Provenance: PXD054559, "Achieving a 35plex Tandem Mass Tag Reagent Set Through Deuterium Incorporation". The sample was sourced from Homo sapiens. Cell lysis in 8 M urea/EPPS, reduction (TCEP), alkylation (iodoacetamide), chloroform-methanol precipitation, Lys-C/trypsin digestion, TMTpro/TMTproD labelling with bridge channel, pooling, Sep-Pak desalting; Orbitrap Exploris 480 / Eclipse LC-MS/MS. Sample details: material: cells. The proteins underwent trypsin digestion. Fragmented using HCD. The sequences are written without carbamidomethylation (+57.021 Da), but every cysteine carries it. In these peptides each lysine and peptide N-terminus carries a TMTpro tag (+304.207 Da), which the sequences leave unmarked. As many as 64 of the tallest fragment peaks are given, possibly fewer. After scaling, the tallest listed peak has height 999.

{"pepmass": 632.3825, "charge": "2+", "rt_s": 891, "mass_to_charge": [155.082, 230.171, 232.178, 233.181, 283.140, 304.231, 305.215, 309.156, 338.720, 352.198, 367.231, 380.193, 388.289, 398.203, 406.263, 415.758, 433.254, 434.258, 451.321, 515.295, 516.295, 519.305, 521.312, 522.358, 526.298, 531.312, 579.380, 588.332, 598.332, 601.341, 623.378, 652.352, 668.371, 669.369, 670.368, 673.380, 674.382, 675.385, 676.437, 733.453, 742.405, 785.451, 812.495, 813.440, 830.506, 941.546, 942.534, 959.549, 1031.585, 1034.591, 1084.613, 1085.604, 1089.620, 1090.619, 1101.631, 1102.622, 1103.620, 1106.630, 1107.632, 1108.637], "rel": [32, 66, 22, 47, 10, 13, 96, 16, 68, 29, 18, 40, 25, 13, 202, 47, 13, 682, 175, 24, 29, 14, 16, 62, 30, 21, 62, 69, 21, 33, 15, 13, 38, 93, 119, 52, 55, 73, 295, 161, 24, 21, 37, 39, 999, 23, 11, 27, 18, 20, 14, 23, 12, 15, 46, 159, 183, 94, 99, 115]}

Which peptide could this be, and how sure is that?
- EPGPGAK, probability 99%

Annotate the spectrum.
  155.082 PG internal
  283.140 GPGA internal
  305.215 tag ion
  309.156 PGPG internal
  338.720 y4^2+
  367.231 y5^2+
  380.193 PGPGA internal
  406.263 a1
  415.758 y6^2+
  434.258 b1
  451.321 y1
  522.358 y2
  531.312 b2
  579.380 y3
  588.332 b3
  623.378 precursor-18^2+
  676.437 y4
  733.453 y5
  742.405 b5
  785.451 a6
  813.440 b6
  830.506 y6